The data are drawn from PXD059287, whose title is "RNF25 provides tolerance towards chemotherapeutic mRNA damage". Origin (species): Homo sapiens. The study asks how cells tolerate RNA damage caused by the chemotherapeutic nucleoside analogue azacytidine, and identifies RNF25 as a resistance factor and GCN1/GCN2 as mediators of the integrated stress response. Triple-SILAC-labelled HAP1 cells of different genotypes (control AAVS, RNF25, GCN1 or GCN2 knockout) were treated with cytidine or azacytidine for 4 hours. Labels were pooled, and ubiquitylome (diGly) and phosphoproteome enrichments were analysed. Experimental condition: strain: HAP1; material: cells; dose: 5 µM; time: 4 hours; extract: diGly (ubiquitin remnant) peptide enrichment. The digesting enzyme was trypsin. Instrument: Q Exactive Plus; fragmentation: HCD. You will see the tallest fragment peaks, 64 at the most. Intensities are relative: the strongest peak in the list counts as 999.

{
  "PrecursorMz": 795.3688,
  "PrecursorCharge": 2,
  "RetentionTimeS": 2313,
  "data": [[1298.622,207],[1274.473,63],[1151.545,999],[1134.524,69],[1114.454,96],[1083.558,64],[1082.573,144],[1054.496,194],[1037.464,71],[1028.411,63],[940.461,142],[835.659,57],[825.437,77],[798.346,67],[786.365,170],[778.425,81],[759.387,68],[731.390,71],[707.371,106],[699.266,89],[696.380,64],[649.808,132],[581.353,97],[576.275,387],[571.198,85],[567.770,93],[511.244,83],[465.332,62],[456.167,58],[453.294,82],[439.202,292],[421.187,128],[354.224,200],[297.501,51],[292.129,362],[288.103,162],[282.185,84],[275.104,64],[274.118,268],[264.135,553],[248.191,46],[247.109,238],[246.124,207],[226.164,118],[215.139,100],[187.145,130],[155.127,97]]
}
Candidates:
1. QYFPNDEDQVGAAK(+8.01) (99%)
Chemical formula: C63[13C]6H100N16[15N]2O25
Precursor mass error: -1.2 ppm
Matched intensity: 68%
Source protein: Prolyl 4-hydroxylase subunit alpha-1 (P4HA1, P13674)
Organism: Homo sapiens
Observed mass: 1588.723 Da
Order not shown by the fragments: Q1-Y2, D6-E7, G11-A12
Labelled peaks: 155.127 (y1), 226.164 (y2), 264.135 (a2), 274.118 (b2-H2O), 275.104 (b2-NH3), 292.129 (b2), 354.224 (y4), 421.187 (b3-H2O), 439.202 (b3), 453.294 (y5), 567.770 (y11-NH3++), 571.198 (int. PNDED), 576.275 (y11++), 581.353 (y6), 649.808 (y12++), 696.380 (y7), 786.365 (precursor-H2O++), 940.461 (y9), 1037.464 (y10-NH3), 1054.496 (y10), 1134.524 (y11-NH3), 1151.545 (y11), 1298.622 (y12)